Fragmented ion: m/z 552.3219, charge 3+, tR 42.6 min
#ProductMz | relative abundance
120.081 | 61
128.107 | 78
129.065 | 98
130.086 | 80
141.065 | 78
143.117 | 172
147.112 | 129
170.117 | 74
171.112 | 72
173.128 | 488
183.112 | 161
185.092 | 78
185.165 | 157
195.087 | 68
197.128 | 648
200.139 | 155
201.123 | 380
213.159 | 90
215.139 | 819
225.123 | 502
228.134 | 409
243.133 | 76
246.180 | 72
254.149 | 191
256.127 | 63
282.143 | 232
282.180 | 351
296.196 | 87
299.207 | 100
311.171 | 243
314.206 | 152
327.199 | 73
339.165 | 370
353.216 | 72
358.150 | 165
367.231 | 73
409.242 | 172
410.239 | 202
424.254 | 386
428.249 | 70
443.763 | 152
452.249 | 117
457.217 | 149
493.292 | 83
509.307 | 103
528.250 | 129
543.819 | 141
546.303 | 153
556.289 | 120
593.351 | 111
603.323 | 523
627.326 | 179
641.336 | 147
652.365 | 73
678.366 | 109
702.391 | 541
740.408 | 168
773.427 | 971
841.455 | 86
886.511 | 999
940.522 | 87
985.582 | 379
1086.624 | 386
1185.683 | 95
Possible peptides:
1. ELGGIVTVLAVGHYVK (99%)
Modified residues: none | Elemental formula: C77H127N19O21 | Intensity explained: 71% | Bond coverage: 13 of 15 | Protein match: Microneme protein MIC2 (TGGT1_201780, A0A125YK19) | Protein positions: 206-221 | Species: Toxoplasma gondii | Precursor neutral mass: 1653.944 Da | Residues the ladder does not order: G3-I5
Assigned peaks: y1 (147.112); y2 (246.180); y3 (409.242); y4 (546.303); y5 (603.323); y6 (702.391); y7 (773.427); y8 (886.511); y8 2+ (443.763); y9 (985.582); y9 2+ (493.292); y10 (1086.624); y10 2+ (543.819); y11 (1185.683); y11 2+ (593.351); y15 3+ (509.307); b2 (243.133); y1-NH3 (130.086); b2-H2O (225.123); b3-H2O (282.143); b4-H2O (339.165); b5-H2O (452.249); b7-H2O (652.365); a2 (215.139); internal-LG-CO (143.117); internal-LG (171.112); internal-VT-CO (173.128); internal-VT-H2O (183.112); internal-IV-CO (185.165); internal-GH (195.087); internal-VT (201.123); internal-IV (213.159); internal-LGG (228.134); internal-IVT-H2O (296.196); internal-IVT (314.206); internal-GGIV (327.199); internal-GHY (358.150); internal-VGHY (457.217)

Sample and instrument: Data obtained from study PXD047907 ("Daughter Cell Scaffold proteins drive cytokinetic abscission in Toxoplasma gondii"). The sample derives from Toxoplasma gondii GT1. Sample details: material: tachyzoites. The protease used was trypsin. Acquired on Q Exactive.